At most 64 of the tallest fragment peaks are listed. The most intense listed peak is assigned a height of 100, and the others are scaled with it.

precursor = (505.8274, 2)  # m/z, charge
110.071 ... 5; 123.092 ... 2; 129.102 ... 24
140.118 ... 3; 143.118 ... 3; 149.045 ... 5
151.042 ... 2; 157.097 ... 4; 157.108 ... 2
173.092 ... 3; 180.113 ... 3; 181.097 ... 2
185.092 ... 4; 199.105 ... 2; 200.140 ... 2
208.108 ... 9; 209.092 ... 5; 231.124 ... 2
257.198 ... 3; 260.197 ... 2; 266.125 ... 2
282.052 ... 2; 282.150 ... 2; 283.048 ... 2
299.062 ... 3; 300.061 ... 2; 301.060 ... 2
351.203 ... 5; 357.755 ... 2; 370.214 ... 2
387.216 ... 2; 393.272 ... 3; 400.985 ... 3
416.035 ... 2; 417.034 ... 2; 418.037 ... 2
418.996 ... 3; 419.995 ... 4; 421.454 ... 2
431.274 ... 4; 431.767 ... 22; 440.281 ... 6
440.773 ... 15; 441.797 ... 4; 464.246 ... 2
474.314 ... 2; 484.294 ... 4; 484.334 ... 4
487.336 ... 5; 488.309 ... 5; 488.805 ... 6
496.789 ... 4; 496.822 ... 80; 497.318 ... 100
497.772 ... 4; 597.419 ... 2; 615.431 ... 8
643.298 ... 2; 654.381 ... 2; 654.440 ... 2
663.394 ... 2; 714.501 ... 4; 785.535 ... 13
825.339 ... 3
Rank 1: QPAVKRAKL - confident
Matched intensity: 63%; Bonds covered: 7 of 8; Source protein: General transcription factor IIH subunit 1 (GTF2H1, P32780); Taxon: Homo sapiens; Precursor neutral mass: 1009.640 Da; Order taken from the database: R6-A7
Ions assigned: {"int. AK": 200.140, "b2-H2O": 208.108, "b2-NH3": 209.092, "y2": 260.197, "y6++": 357.755, "y7++": 393.272, "b8-H2O++": 431.274, "b8-NH3++": 431.767, "b8++": 440.281, "y8++": 441.797, "int. KRAK": 484.334, "y4": 487.336, "p-H2O++": 496.822, "p-NH3++": 497.318, "y5": 615.431, "b6-NH3": 663.394, "y6": 714.501, "y7": 785.535}

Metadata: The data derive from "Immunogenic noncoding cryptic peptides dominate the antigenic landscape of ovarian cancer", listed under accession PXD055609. The material is from Homo sapiens. Experimental condition: clinical group: metastatic ovarian cancer; extract: HLA class I immunopeptidome. Proteolytic digestion was not part of the sample preparation. The spectra come from Orbitrap Eclipse, and fragmentation was by HCD.